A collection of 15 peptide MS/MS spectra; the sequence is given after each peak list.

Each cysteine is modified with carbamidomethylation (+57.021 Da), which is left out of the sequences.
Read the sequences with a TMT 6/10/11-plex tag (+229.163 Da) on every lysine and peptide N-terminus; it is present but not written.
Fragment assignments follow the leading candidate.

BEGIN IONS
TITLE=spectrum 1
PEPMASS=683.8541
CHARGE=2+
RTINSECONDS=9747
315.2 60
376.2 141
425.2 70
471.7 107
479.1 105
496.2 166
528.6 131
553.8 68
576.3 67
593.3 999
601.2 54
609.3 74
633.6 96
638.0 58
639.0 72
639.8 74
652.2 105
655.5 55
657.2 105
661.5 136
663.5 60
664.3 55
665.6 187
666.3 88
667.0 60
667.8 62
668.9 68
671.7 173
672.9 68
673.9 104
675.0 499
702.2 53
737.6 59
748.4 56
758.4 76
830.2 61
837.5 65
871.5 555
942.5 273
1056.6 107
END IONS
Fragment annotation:
mz,ion
871.5,b7
675.0,precursor-H2O 2+
942.5,b8
496.2,y4
1056.6,b9
479.1,y4-NH3
657.2,b5
758.4,b6
609.3,y5
425.2,y3
Peptide call: AGGIETIANEY - near certain

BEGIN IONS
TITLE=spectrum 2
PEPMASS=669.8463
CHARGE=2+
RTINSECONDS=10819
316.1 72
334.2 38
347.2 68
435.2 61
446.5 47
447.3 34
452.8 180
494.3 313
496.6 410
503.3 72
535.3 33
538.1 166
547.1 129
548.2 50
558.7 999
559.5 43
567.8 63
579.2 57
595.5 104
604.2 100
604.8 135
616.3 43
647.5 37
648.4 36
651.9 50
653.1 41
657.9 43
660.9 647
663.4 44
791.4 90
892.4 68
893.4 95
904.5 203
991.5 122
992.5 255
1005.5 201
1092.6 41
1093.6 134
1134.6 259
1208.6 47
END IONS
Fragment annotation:
mz,ion
660.9,precursor-H2O 2+
1134.6,b8
904.5,b6
1005.5,b7
791.4,b5
316.1,y2-H2O
435.2,y3
663.4,b4
334.2,y2
535.3,b3
Peptide call: AYAQQLTEW - near certain

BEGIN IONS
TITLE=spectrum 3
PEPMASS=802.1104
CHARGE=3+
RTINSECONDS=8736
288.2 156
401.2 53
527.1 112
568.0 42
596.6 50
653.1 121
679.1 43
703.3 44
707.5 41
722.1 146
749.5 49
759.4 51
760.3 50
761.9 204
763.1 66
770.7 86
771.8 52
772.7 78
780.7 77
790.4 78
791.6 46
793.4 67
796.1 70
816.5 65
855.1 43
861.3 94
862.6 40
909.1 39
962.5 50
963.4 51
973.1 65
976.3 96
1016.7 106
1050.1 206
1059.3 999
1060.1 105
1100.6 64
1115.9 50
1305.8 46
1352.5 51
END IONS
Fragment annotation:
mz,ion
288.2,y2
653.1,b8 2+
861.3,y8
796.1,precursor-H2O 3+
401.2,b3 2+
596.6,b7 2+
962.5,y9
679.1,y13 2+
Peptide call: KVDFVSGLHTLCGAGDIR selected as M+1 - near certain

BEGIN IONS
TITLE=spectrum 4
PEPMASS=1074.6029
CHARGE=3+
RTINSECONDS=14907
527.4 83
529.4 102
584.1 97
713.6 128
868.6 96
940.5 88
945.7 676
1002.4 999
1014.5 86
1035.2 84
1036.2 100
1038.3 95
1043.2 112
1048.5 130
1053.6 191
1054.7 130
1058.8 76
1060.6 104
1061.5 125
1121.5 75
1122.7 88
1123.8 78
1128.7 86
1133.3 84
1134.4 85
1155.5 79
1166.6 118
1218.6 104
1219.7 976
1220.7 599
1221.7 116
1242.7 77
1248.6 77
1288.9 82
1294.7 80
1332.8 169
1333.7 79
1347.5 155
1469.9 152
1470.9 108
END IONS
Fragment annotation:
mz,ion
1002.4,b16 2+
1219.7,y9
945.7,b15 2+
1220.7,y9 isotope
1053.6,b8
1332.8,y10
1347.5,y23 2+
1469.9,y11
1054.7,b8 isotope
713.6,b11 2+
1166.6,b9
1470.9,y11 isotope
529.4,b2
584.1,b9 2+
940.5,b7
1122.7,y8
1014.5,b24 3+
527.4,b8 2+
1294.7,b10
1333.7,y10 isotope
1123.8,y8 isotope
1242.7,b21 2+
Peptide call: WLPAGDALLQMITIHLPSPVTAQKY - very likely

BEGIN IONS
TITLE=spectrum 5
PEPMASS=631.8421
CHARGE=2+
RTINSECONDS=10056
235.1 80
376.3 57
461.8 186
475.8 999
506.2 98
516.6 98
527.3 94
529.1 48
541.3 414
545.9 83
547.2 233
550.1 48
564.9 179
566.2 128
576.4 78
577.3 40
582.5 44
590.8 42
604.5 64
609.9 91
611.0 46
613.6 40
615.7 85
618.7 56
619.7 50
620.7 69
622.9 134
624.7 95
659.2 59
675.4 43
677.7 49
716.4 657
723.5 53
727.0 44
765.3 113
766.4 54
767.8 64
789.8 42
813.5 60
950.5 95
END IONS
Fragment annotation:
mz,ion
475.8,b6 2+
716.4,b4
541.3,b7 2+
547.2,y4
622.9,precursor-H2O 2+
506.2,b2
950.5,b6
813.5,b5
Peptide call: IYPLPHMY - very likely

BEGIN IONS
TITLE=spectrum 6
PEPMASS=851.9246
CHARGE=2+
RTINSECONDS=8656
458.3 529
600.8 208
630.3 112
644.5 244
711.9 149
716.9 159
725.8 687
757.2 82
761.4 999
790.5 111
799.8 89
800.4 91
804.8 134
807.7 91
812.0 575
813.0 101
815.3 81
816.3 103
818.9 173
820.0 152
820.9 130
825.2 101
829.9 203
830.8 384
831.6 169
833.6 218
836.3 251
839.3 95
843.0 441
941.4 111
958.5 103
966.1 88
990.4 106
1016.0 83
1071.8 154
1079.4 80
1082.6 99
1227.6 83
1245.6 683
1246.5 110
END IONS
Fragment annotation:
mz,ion
761.4,b11 2+
725.8,b10 2+
1245.6,y10
458.3,b2
843.0,precursor-H2O 2+
1071.8,b7
1246.5,y10 isotope
958.5,b6
1227.6,y10-H2O
Peptide call: IDTRNELESYAY - near certain

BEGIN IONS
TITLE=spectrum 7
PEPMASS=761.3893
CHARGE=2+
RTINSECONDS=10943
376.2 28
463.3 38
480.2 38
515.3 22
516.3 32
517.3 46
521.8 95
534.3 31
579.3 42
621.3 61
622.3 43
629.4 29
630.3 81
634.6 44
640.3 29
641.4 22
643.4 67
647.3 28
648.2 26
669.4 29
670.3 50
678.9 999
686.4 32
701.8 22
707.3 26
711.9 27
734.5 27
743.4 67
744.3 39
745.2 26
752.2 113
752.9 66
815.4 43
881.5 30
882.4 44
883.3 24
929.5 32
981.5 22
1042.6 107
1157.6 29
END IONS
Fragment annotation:
mz,ion
752.2,precursor-H2O 2+
1042.6,b7
815.4,b5
480.2,y4
929.5,b6
686.4,b4
1157.6,b8
669.4,b4-NH3
707.3,y6
Peptide call: QTNLENLDQAF - near certain

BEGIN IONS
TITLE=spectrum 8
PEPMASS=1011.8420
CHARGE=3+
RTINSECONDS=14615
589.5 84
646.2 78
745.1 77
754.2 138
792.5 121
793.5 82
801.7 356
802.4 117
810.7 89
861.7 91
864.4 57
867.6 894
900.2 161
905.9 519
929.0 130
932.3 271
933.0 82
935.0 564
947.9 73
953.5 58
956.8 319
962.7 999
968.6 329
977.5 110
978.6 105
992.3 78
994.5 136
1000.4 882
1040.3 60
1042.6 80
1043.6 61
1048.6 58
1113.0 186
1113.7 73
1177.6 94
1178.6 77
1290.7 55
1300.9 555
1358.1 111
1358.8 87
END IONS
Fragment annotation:
mz,ion
867.6,b14 2+
801.7,b13-H2O 2+
932.3,b15 2+
754.2,b12 2+
929.0,y14 2+
792.5,y5
1358.1,b20 2+
977.5,b7
1177.6,b9
810.7,b13 2+
589.5,b9 2+
1042.6,y7
1178.6,b9 isotope
745.1,b12-H2O 2+
1043.6,y7 isotope
1040.3,b17 2+
1048.6,b8
864.4,b6
1290.7,b10
Peptide call: TAFDEAIAELDTLNEESYKDSTL - very likely

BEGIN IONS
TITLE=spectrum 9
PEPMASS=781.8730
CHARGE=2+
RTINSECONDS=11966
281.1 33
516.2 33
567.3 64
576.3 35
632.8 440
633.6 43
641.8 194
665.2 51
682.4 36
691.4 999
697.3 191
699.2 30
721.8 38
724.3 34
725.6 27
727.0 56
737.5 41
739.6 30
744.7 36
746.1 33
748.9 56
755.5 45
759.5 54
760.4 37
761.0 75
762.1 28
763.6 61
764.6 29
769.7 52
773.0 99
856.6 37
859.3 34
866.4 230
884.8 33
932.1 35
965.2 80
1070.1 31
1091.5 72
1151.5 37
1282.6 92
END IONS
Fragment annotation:
mz,ion
866.4,b5
697.3,y6
773.0,precursor-H2O 2+
1282.6,b9
737.5,b4
1151.5,b8
281.1,y2
Peptide call: TMQFEPSTMVY - very likely

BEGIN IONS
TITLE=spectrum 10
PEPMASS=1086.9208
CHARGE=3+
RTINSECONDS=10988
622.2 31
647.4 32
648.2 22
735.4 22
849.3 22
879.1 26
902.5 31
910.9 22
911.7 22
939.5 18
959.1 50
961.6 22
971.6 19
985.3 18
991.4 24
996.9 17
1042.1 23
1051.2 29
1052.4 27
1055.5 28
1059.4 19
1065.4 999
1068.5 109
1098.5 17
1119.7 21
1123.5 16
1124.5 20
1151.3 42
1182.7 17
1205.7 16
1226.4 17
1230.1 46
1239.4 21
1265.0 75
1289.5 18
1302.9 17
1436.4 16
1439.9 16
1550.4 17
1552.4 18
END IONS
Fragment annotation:
mz,ion
647.4,y4
622.2,b4
735.4,b5
849.3,b7
910.9,y12 2+
1119.7,y16 2+
Peptide call: SAYALGGLGSGICPNKETLM(+15.99)DLGTK selected as M+2 - very likely

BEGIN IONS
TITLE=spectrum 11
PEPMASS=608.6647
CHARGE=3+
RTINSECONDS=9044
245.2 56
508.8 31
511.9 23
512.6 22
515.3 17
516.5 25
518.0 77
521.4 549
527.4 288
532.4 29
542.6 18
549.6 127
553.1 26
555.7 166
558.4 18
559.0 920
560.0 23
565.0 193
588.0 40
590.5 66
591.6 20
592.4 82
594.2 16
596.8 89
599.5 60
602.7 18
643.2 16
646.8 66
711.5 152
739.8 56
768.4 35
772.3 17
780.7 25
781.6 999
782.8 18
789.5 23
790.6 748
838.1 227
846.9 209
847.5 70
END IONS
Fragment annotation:
mz,ion
781.6,b12-H2O 2+
790.6,b12 2+
527.4,b12 3+
838.1,b13-H2O 2+
846.9,b13 2+
565.0,b13 3+
711.5,b10 2+
646.8,b9 2+
590.5,b8 2+
739.8,b11 2+
245.2,y2
532.4,y5
Peptide call: ALNDHHVYLEGTLL - near certain

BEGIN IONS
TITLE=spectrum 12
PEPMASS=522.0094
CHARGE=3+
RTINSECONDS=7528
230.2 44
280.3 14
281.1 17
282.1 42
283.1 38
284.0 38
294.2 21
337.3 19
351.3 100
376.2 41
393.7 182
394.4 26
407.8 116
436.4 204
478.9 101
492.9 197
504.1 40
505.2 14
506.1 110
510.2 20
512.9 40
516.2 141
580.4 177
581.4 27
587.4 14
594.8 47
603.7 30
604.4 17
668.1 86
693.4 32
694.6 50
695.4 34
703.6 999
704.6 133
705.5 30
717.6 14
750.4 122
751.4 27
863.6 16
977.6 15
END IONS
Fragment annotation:
mz,ion
436.4,b4 2+
492.9,b5 2+
580.4,y3
516.2,precursor-H2O 3+
750.4,y5
407.8,b3 2+
351.3,b2 2+
594.8,b7 2+
376.2,y1
693.4,y4
581.4,y3 isotope
751.4,y5 isotope
294.2,b1 2+
863.6,y6
977.6,y7
587.4,b1
Peptide call: KNIGLGFK - near certain

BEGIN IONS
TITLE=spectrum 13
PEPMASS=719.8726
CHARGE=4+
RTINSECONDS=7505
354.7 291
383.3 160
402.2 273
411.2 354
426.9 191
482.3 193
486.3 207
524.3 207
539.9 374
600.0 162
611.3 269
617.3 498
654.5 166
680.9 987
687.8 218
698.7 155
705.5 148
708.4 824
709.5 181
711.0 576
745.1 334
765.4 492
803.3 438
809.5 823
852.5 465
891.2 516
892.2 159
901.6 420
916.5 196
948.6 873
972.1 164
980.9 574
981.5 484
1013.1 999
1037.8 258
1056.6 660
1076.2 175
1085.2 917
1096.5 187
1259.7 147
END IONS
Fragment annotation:
mz,ion
1013.1,b12 2+
680.9,b7 2+
1085.2,b14 2+
948.6,b11 2+
708.4,y6
809.5,b9 2+
1056.6,b13 2+
980.9,y15 2+
891.2,b10 2+
617.3,b3
765.4,y7
981.5,y9
852.5,y8
803.3,b4
901.6,b19 3+
411.2,y3
745.1,b8 2+
354.7,y6 2+
402.2,b4 2+
611.3,y5
1037.8,y16 2+
524.3,y4
486.3,b2
916.5,b5
426.9,y8 2+
1096.5,y10
709.5,y6 isotope
1076.2,b14-H2O 2+
654.5,y15 3+
972.1,y15-H2O 2+
383.3,y7 2+
1259.7,y11
Peptide call: QQMWISKQEYDESGPSIVHR - near certain

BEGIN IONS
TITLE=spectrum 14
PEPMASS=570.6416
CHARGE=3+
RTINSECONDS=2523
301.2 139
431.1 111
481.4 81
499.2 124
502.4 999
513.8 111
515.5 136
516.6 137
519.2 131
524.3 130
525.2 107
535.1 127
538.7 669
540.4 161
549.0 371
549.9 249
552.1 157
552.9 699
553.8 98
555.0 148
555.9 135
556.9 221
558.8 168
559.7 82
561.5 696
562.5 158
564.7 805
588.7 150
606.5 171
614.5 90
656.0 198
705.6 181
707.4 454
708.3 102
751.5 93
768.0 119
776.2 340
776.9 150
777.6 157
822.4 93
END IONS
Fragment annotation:
mz,ion
502.4,b6 2+
564.7,precursor-H2O 3+
707.4,y7
549.0,y10 2+
656.0,b9 2+
705.6,b10 2+
606.5,b8 2+
301.2,y3
499.2,y5
708.3,y7 isotope
751.5,b4
822.4,y8
614.5,b3
481.4,y5-H2O
Peptide call: RVEHHDHAVVS(-18.01)GR - very likely

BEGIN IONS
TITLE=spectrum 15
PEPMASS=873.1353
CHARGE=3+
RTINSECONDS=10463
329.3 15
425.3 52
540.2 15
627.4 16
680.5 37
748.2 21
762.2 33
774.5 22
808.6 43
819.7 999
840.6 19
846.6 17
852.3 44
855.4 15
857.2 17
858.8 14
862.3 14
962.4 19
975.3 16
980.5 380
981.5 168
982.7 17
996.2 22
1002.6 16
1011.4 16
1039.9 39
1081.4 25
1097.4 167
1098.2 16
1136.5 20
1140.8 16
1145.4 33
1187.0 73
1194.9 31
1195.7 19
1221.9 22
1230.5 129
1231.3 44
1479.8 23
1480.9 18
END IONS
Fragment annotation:
mz,ion
819.7,b10 2+
980.5,y8
981.5,y8 isotope
1097.4,b15 2+
425.3,y3
808.6,y11 2+
1039.9,b14 2+
680.5,b8 2+
1145.4,y17 2+
762.2,b9 2+
1081.4,y16 2+
774.5,b5
996.2,y14 2+
329.3,b1
Peptide call: VQGIFVEKYDPTIEDSYR - near certain

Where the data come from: The sample under study is from Rattus norvegicus. Liver homogenised, or plasma depleted of six abundant proteins; SDS denaturation, TCEP/iodoacetamide, acetone precipitation, trypsin/LysC digest, TMT labelling, high-pH reversed-phase fractionation into 8 fractions; nanoLC C18 75 cm, Orbitrap Fusion Lumos SPS-MS3. For digestion, trypsin was used. Instrument: Orbitrap Fusion Lumos, CID. Fragment masses are of low resolution, good to about 0.5 m/z.